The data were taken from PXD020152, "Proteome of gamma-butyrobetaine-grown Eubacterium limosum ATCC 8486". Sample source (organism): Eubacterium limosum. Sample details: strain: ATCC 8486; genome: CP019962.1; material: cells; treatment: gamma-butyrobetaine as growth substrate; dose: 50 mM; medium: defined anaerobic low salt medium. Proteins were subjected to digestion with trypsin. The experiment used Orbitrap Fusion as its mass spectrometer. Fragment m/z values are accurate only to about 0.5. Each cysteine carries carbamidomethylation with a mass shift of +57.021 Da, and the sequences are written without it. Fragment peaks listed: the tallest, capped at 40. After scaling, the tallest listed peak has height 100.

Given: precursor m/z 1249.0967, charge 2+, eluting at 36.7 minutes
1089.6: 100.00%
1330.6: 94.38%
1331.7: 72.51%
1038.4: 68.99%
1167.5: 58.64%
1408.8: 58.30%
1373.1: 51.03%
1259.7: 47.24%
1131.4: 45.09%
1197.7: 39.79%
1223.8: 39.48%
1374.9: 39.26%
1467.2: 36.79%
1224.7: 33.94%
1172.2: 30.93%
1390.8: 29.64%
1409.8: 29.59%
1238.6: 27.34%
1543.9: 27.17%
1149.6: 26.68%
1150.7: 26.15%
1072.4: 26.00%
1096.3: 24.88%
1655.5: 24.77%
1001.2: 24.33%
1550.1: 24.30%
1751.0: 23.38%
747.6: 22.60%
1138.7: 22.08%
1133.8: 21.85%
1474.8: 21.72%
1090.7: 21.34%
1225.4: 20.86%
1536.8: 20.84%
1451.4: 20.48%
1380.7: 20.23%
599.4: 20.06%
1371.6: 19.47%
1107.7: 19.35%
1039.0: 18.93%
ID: AEVTDFYQNVAGIQVDDALWDK, probable, 90%
Precursor mass error: -0.8 ppm
Share of listed intensity explained: 49%
Backbone bonds with an ion: 6 of 21
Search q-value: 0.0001
Measured neutral mass: 2496.179 Da
Peak annotations: {"y6": 747.6, "y9": 1089.6, "y9 M+1": 1090.7, "b10-H2O": 1149.6, "b10": 1167.5, "b11": 1238.6, "y11": 1259.7, "y12": 1330.6, "y12 M+1": 1331.7, "a13": 1380.7, "b13-H2O": 1390.8, "b13": 1408.8, "b13 M+1": 1409.8, "b14": 1536.8, "y14": 1543.9, "b16": 1751.0}